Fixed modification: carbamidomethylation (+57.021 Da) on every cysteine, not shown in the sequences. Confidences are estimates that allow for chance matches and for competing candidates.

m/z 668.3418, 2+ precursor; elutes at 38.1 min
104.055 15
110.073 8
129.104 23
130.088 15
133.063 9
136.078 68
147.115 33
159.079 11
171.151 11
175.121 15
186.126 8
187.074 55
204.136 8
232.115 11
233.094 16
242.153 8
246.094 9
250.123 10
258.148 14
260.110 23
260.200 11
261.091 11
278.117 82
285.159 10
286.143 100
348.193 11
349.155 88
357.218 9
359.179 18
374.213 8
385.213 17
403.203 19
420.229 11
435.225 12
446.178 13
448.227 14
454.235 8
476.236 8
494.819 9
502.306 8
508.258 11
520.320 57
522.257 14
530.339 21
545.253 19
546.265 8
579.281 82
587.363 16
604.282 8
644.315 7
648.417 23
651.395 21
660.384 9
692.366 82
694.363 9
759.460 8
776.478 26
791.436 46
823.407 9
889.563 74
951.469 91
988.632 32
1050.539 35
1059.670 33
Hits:
* GEVVCVIGSSGSGK (almost certain)
Modified residues: only the fixed ones
Formula: C54H94N16O21S
Calculated mass: 1334.6500 Da
Intensity explained: 47%
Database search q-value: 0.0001
Protein: Amino acid ABC transporter ATP-binding protein (RAK27_03910, A0AAW9JZP8)
Species: Carnobacterium maltaromaticum
Measured neutral mass: 1334.669 Da
Order not fixed by the main ion series: G1-E2, G11-S12
Marked peaks: y1-H2O at 129.104, y1-NH3 at 130.088, y1 at 147.115, a2 at 159.079, y2-H2O at 186.126, b2 at 187.074, y2 at 204.136, internal VC-CO at 232.115, a3 at 258.148, internal VC at 260.110, b3 at 286.143, y4 at 348.193, a4 at 357.218, internal VVC at 359.179, b4 at 385.213, y5 at 435.225, y10++ at 476.236, y6 at 522.257, y7 at 579.281, b6 at 644.315, y8 at 692.366, y9 at 791.436, y10 at 951.469, y11 at 1050.539
Further peaks fit a co-eluting peptide: YNAVLQKPYIK (2+, m/z 668.90): y2 at 260.200, b2 at 278.117, b3 at 349.155, b4 at 448.227, y4 at 520.320, y5 at 648.417, y6 at 776.478, y7 at 889.563, y8 at 988.632, y9 at 1059.670

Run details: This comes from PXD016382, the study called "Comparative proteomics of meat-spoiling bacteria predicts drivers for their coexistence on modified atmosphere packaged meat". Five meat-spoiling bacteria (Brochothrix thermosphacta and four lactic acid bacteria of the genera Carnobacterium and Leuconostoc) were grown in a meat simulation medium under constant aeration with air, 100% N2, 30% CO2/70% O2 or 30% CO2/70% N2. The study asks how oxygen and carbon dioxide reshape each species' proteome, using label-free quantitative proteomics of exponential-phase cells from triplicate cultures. Recorded for this sample: material: bacterial cells; medium: meat simulation medium; time: exponential growth phase. The protease here was trypsin. These are HCD spectra acquired on Q Exactive HF-X.